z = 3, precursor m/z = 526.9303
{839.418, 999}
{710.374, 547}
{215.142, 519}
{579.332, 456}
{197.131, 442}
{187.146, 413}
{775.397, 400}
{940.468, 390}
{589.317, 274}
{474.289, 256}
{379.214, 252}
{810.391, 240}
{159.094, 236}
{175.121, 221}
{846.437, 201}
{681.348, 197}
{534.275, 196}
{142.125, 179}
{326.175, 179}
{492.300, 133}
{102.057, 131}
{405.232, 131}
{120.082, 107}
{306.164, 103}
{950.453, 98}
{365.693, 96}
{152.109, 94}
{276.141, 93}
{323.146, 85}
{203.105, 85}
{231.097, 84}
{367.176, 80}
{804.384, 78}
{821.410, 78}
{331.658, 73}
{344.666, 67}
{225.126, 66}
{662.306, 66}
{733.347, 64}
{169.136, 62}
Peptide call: NPHGQQAAWDWLR
Probability correct: 99%
Other candidates: none
Modified residues: none; Monoisotopic mass: 1577.7488 Da; Error: +12.8 ppm; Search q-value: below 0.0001; Measured neutral mass: 1577.769 Da
Identified fragments:
{839.418, 999} <unknown>
{710.374, 547} <unknown>
{215.142, 519} <unknown>
{579.332, 456} <unknown>
{197.131, 442} <unknown>
{187.146, 413} <unknown>
{775.397, 400} <y5>
{940.468, 390} <unknown>
{589.317, 274} <y4>
{474.289, 256} <y3>
{379.214, 252} <unknown>
{810.391, 240} <unknown>
{159.094, 236} <immonium W>
{175.121, 221} <y1>
{846.437, 201} <y6>
{681.348, 197} <unknown>
{534.275, 196} <unknown>
{142.125, 179} <unknown>
{326.175, 179} <unknown>
{492.300, 133} <unknown>
{102.057, 131} <unknown>
{405.232, 131} <unknown>
{120.082, 107} <unknown>
{306.164, 103} <unknown>
{950.453, 98} <unknown>
{365.693, 96} <unknown>
{152.109, 94} <unknown>
{276.141, 93} <unknown>
{323.146, 85} <b6-17(2+)>
{203.105, 85} <unknown>
{231.097, 84} <unknown>
{367.176, 80} <b7(2+)>
{804.384, 78} <b8>
{821.410, 78} <unknown>
{331.658, 73} <b6(2+)>
{344.666, 67} <unknown>
{225.126, 66} <unknown>
{662.306, 66} <b6>
{733.347, 64} <b7>
{169.136, 62} <unknown>
Looks chimeric with: LTEMSLGFR [z=2] - b2 215.14, y3 379.21, y4 492.30, y5 579.33, y6 710.37, y7 839.42, y8 940.47

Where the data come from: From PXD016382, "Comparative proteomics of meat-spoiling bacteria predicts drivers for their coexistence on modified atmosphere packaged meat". The sample: material: bacterial cells; medium: meat simulation medium; time: exponential growth phase. Enzymatic digestion was performed using trypsin. Peptides were fragmented with HCD and the spectra were recorded on Q Exactive HF-X.